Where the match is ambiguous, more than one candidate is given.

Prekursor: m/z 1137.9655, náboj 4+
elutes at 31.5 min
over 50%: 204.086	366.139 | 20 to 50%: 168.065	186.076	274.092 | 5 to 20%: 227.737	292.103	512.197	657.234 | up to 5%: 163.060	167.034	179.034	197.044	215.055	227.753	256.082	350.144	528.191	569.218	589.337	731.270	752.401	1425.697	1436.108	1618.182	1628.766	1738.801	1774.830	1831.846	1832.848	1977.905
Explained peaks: no assignments
Matches: not identified
Measured neutral mass: 4547.833 Da

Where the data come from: Proteins were proteolysed with trypsin. The peptide ions were fragmented by HCD.